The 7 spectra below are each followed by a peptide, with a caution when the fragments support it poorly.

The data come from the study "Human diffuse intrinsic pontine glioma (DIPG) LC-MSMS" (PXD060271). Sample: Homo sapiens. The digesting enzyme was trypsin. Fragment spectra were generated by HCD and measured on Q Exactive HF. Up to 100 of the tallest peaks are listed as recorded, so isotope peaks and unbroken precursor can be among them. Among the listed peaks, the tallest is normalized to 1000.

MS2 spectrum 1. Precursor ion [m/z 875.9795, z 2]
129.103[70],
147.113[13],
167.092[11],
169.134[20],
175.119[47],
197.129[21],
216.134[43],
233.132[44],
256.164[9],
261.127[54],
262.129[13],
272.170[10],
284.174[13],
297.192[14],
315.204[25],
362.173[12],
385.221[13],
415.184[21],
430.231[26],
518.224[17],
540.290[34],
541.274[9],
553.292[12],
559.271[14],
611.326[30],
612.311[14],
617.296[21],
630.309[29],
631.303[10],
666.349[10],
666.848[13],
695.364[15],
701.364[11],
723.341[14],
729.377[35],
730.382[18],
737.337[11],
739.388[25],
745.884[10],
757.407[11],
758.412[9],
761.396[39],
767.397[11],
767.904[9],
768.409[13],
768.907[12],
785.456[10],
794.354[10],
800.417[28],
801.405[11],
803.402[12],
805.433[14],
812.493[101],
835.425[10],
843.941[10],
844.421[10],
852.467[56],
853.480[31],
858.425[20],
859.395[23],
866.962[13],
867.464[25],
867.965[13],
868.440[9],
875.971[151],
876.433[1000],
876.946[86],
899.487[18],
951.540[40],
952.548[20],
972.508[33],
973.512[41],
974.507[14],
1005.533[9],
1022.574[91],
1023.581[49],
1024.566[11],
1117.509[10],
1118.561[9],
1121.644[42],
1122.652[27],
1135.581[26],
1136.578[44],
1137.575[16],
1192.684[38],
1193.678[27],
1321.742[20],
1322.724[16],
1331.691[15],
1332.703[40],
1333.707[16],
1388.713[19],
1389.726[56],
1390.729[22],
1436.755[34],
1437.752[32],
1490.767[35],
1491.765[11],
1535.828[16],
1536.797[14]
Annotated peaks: 129.103 y(1)-H2O, 147.113 y(1), 216.134 b(2), 297.192 b(3)-H2O, 315.204 b(3), 415.184 internal VDEA, 430.231 b(4), 540.290 y(4), 559.271 b(5), 611.326 y(5), 630.309 b(6), 729.377 b(7), 730.382 b(7) iso1, 739.388 y(6), 767.397 b(14)^2+, 767.904 b(14)^2+ iso1, 768.409 y(14)^2+, 768.907 y(14)^2+ iso1, 800.417 b(8), 852.467 y(7), 866.962 parent-H2O^2+, 867.464 parent-NH3^2+, 867.965 parent-NH3^2+ iso1, 899.487 b(9), 951.540 y(8), 952.548 y(8) iso1, 1022.574 y(9), 1023.581 y(9) iso1, 1121.644 y(10), 1122.652 y(10) iso1, 1192.684 y(11), 1193.678 y(11) iso1, 1321.742 y(12), 1388.713 b(13)-NH3, 1436.755 y(13), 1437.752 y(13) iso1, 1535.828 y(14)
Top hit: SKVDEAVAVLQAH[+57.0215]QAK
Confidence: 0.65
Lower-ranked matches: n/a

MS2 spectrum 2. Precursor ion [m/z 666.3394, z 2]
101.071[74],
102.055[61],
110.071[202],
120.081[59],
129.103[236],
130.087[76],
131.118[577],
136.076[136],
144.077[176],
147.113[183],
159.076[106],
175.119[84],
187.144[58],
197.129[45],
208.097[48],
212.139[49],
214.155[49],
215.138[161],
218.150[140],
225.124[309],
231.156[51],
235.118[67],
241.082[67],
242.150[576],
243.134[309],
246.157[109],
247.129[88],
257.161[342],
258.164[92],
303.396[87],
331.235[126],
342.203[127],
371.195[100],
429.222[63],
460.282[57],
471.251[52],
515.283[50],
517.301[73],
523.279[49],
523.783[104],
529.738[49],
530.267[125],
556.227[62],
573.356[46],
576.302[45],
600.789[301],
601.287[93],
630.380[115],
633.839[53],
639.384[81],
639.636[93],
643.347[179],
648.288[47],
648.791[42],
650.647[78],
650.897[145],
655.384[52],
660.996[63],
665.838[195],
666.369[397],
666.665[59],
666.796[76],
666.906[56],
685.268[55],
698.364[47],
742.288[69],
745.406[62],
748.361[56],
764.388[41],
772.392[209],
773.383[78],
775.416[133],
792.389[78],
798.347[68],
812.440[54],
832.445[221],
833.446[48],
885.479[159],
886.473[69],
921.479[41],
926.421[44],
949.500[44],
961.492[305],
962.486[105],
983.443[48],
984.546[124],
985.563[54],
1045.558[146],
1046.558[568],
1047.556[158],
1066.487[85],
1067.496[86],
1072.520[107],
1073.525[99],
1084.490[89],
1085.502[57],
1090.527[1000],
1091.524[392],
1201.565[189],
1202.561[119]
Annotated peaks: 101.071 Imm-Q, 102.055 Imm-E, 129.103 y(1)-H2O, 130.087 y(1)-NH3, 147.113 y(1), 214.155 a(2), 218.150 y(2), 225.124 b(2)-NH3, 242.150 b(2), 331.235 y(3), 371.195 b(3), 517.301 y(4), 600.789 y(10)-H2O^2+, 601.287 y(10)-H2O^2+ iso1, 630.380 y(5), 685.268 b(6)-NH3, 745.406 y(6), 798.347 b(7)-NH3, 832.445 y(7), 833.446 y(7) iso1, 961.492 y(8), 983.443 b(8)-H2O, 1072.520 y(9)-H2O, 1073.525 y(9)-H2O iso1, 1090.527 y(9), 1091.524 y(9) iso1, 1201.565 y(10)-NH3, 1202.561 y(10)-NH3 iso1
Top hit: LQEESDLE[+57.0215]LAK
Confidence: 0.65
Lower-ranked matches: LQEESD[+57.0215]LELAK (0.05)

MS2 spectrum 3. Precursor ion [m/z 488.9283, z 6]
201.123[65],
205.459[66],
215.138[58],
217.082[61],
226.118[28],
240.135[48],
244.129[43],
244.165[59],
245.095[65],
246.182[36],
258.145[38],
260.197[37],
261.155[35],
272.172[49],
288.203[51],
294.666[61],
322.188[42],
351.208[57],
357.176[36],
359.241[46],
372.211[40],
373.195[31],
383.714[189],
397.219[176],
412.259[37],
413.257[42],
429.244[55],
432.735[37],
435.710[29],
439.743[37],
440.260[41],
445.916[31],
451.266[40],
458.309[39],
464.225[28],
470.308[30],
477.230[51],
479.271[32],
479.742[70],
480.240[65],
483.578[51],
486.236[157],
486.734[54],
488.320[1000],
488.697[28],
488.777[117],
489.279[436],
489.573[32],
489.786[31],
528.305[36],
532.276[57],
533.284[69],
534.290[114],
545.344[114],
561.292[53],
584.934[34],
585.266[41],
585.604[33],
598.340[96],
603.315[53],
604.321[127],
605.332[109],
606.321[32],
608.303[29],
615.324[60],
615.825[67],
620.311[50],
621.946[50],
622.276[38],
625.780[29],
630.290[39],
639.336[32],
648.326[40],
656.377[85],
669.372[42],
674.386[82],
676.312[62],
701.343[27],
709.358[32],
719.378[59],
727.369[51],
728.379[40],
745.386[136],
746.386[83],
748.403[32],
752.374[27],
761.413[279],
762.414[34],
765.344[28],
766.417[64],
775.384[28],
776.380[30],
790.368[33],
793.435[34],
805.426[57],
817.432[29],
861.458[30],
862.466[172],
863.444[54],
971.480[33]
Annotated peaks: 245.095 b(2), 272.172 y(2), 373.195 y(7)^2+, 435.710 b(8)^2+, 477.230 b(9)-H2O^2+, 486.236 b(9)^2+, 486.734 b(9)^2+ iso1, 534.290 y(15)^3+, 561.292 y(5), 606.321 y(12)-H2O^2+, 608.303 b(11)^2+, 615.324 y(12)^2+, 615.825 y(12)^2+ iso1, 648.326 y(6), 727.369 y(7)-H2O, 728.379 y(7)-H2O iso1, 745.386 y(7), 746.386 y(7) iso1, 971.480 b(9)
Top hit: PM[+15.9949]PSRPSTTPFIDKKPTSAKPSSTTPR
Confidence: 0.90
Lower-ranked matches: n/a

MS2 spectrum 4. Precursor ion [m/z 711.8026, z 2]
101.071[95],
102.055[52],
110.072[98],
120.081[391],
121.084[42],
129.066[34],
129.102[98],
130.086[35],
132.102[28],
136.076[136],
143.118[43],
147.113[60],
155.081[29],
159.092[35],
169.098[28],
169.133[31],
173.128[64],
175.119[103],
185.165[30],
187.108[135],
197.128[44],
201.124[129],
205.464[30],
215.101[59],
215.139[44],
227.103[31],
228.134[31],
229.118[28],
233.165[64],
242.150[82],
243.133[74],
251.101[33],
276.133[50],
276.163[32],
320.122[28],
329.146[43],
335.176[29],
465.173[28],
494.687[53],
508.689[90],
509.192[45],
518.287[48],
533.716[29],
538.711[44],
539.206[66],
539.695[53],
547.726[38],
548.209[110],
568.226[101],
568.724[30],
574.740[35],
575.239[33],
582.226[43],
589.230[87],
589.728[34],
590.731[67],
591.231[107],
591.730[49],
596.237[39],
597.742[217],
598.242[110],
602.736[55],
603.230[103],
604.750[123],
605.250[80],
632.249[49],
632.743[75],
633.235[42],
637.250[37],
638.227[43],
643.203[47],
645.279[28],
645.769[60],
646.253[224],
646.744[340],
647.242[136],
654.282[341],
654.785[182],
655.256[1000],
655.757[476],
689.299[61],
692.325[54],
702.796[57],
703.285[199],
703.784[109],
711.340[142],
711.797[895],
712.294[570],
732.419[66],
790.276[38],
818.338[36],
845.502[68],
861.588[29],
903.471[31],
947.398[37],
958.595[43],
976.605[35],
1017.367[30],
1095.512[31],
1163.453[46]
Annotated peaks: 101.071 Imm-Q, 102.055 Imm-E, 120.081 Imm-F, 121.084 Imm-F iso1, 132.102 y(1), 187.108 a(2), 215.101 b(2), 242.150 y(2)-H2O, 243.133 y(2)-NH3, 329.146 b(3), 643.203 b(5), 702.796 parent-H2O^2+, 703.285 parent-NH3^2+, 703.784 parent-NH3^2+ iso1, 711.797 parent^2+, 712.294 parent^2+ iso1, 790.276 b(6), 947.398 y(7), 1163.453 b(9)
Top hit: DVNFEFPEFQL, carrying a potassium ion in place of a proton (+37.956 Da) at an undetermined site
Confidence: 0.75
Lower-ranked matches: n/a

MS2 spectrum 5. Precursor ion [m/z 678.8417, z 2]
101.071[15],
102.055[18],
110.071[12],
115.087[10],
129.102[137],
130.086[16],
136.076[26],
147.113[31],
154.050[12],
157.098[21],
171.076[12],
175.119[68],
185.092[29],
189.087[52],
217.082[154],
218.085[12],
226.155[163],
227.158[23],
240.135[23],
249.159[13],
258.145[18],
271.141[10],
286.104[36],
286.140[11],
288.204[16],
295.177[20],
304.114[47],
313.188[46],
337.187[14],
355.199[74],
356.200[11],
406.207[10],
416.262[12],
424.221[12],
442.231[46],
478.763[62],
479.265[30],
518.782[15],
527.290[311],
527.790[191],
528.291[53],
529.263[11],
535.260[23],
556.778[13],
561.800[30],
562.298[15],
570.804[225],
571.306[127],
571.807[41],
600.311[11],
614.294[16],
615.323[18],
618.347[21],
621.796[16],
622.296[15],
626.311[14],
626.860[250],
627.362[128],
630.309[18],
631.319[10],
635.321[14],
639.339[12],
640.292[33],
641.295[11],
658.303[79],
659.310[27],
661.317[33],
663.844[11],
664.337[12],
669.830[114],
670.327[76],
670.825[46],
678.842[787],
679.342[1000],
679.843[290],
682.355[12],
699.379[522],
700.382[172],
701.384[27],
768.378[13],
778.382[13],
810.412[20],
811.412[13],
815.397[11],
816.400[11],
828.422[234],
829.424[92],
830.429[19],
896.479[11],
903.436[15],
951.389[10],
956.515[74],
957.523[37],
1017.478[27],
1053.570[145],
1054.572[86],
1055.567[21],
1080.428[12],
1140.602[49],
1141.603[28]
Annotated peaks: 101.071 Imm-Q, 102.055 Imm-E, 157.098 internal SP-CO, 175.119 y(1), 185.092 internal SP, 189.087 a(2), 217.082 b(2), 218.085 b(2) iso1, 226.155 internal PK, 227.158 internal PK iso1, 240.135 internal KE-H2O, 258.145 internal KE, 286.104 b(3)-H2O, 288.204 y(2), 295.177 internal SPK-H2O, 304.114 b(3), 313.188 internal SPK, 337.187 internal PKE-H2O, 355.199 internal PKE, 356.200 internal PKE iso1, 416.262 y(3), 442.231 internal ESPK, 478.763 y(7)^2+, 479.265 y(7)^2+ iso1, 527.290 y(8)^2+, 527.790 y(8)^2+ iso1, 528.291 y(8)^2+ iso2, 529.263 b(5), 561.800 y(9)-H2O^2+, 562.298 y(9)-H2O^2+ iso1, 570.804 y(9)^2+, 571.306 y(9)^2+ iso1, 571.807 y(9)^2+ iso2, 630.309 a(6), 635.321 y(10)^2+, 640.292 b(6)-H2O, 641.295 b(6)-H2O iso1, 658.303 b(6), 659.310 b(6) iso1, 669.830 parent-H2O^2+, 670.327 parent-H2O^2+ iso1, 670.825 parent-H2O^2+ iso2, 678.842 parent^2+, 679.342 parent^2+ iso1, 679.843 parent^2+ iso2, 682.355 y(5)-NH3, 699.379 y(5), 700.382 y(5) iso1, 701.384 y(5) iso2, 810.412 y(6)-H2O, 811.412 y(6)-H2O iso1, 828.422 y(6), 829.424 y(6) iso1, 830.429 y(6) iso2, 956.515 y(7), 957.523 y(7) iso1, 1053.570 y(8), 1054.572 y(8) iso1, 1055.567 y(8) iso2, 1140.602 y(9), 1141.603 y(9) iso1
Top hit: SESPKEPE[+57.0215]QLR
Confidence: 0.90
Lower-ranked matches: n/a

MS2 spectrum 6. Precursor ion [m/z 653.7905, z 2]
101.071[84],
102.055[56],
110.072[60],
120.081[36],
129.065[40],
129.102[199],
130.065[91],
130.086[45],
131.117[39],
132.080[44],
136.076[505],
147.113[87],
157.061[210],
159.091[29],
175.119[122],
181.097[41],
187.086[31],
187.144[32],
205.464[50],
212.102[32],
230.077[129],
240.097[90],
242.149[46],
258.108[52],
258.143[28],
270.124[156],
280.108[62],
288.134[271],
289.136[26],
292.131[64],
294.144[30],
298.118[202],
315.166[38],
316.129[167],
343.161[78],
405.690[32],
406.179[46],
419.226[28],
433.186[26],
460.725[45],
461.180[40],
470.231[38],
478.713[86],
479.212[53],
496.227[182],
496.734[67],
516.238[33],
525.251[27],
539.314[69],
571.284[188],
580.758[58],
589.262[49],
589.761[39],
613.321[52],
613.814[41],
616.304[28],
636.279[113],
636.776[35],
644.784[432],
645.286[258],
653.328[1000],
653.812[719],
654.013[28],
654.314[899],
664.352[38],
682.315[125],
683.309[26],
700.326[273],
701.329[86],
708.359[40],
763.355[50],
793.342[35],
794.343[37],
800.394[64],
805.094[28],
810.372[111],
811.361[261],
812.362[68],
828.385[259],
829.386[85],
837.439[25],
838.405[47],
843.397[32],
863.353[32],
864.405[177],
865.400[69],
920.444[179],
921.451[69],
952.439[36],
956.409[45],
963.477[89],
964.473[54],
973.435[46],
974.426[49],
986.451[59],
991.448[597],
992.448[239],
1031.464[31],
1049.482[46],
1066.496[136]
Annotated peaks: 101.071 Imm-Q, 102.055 a(1), 110.072 Imm-H, 129.102 y(1)-H2O, 130.086 y(1)-NH3, 136.076 Imm-Y, 147.113 y(1), 159.091 Imm-W, 240.097 internal QE-H2O, 258.108 internal QE, 258.143 y(2)-H2O, 288.134 a(2), 289.136 a(2) iso1, 292.131 internal YQ, 298.118 b(2)-H2O, 316.129 b(2), 405.690 y(6)-H2O^2+, 406.179 y(6)-NH3^2+, 461.180 b(3)-H2O, 470.231 y(3), 496.227 y(7)^2+, 571.284 y(4), 580.758 y(8)-NH3^2+, 589.262 y(8)^2+, 589.761 y(8)^2+ iso1, 644.784 parent-H2O^2+, 645.286 parent-H2O^2+ iso1, 682.315 y(5)-H2O, 700.326 y(5), 701.329 y(5) iso1, 810.372 y(6)-H2O, 811.361 y(6)-NH3, 812.362 y(6)-NH3 iso1, 828.385 y(6), 829.386 y(6) iso1, 973.435 y(7)-H2O, 974.426 y(7)-NH3, 991.448 y(7), 992.448 y(7) iso1
Top hit: EWYQETH[+57.0215]EK
Confidence: 0.40
Lower-ranked matches: EWYQETHE[+57.0215]K (0.30)

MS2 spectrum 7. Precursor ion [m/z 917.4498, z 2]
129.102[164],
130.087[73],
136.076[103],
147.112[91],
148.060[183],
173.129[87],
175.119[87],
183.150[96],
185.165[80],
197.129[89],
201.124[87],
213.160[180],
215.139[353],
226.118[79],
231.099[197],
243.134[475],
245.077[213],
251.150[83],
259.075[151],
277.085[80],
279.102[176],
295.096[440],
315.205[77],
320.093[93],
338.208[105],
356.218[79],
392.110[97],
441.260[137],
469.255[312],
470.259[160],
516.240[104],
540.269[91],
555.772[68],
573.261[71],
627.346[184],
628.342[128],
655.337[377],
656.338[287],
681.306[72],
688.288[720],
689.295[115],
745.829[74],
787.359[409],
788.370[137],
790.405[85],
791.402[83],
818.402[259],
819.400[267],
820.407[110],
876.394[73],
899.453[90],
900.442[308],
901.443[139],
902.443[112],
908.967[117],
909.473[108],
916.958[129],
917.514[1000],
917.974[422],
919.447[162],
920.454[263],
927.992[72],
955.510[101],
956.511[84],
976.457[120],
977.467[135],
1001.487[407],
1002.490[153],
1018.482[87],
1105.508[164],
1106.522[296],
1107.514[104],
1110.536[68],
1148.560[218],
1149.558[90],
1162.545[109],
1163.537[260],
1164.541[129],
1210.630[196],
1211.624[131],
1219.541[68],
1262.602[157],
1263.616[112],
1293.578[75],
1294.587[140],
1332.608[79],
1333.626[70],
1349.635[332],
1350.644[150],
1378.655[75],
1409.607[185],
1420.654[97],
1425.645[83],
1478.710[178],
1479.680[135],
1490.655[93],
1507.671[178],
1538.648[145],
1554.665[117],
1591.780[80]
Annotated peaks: 129.102 y(1)-H2O, 130.087 y(1)-NH3, 147.112 y(1), 215.139 a(2), 243.134 b(2), 338.208 b(3)-H2O, 356.218 b(3), 516.240 y(5), 688.288 y(7), 689.295 y(7) iso1, 787.359 y(8), 900.442 y(9), 901.443 y(9) iso1, 902.443 y(9) iso2, 1001.487 y(10), 1002.490 y(10) iso1, 1148.560 y(11), 1149.558 y(11) iso1, 1262.602 y(12), 1263.616 y(12) iso1, 1332.608 y(13)-NH3, 1349.635 y(13), 1350.644 y(13) iso1
Top hit: ELLESNFTLVGDD[-18.0106]GTNK
Confidence: 0.50
Lower-ranked matches: ELLESNFTLVGDDGT[-18.0106]NK (0.30)